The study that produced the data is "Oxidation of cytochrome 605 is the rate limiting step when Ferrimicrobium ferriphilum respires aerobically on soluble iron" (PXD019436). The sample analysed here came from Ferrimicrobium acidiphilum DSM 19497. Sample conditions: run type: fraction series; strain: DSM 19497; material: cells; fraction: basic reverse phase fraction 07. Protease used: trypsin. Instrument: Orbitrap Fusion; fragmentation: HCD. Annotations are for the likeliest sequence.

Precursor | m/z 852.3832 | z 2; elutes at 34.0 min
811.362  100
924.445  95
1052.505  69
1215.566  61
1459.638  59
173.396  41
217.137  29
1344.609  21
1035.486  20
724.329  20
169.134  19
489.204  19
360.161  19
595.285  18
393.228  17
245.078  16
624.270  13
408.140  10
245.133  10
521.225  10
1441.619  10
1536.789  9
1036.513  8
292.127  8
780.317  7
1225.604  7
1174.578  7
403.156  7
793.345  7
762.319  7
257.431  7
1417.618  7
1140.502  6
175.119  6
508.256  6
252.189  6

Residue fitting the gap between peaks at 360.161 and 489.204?
The gap equals 129.043 and corresponds to glutamate (E), which has a residue mass of 129.043.

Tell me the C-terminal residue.
R, arginine.

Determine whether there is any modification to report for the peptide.
No, none.

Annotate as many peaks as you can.
- y1 +R, 175.119
- y3 +AF, 393.228
- y4 +D, 508.256
- y5 +S, 595.285
- y6 +E, 724.329
- y7 +S, 811.362
- y8 +L, 924.445
- y9 +Q, 1052.505
- y10 +Y, 1215.566
- y11 +E, 1344.609
- y12 +D, 1459.638
- b2 +LM, 245.133
- b3 +D, 360.161
- b4 +E, 489.204
- y7-H2O, 793.345
- y9-NH3, 1035.486
- y12-H2O, 1441.619
- b6-H2O, 762.319
- a2, 217.137
- int DE, 245.078
- int DEY, 408.140

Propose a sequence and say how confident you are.
LMDEYQLSESDAFR (confidence 99%)

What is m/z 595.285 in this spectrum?
m/z: 595.285 | Ion: y5 | Description: the last 5 residues (SDAFR), charge 1+

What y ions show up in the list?
y1, y3, y4, y5, y6, y7, y8, y9, y10, y11 and y12.

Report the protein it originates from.
Putative transcriptional regulatory protein pdtaR (pdtaR, A0A0D8FS13), residues 158 to 171.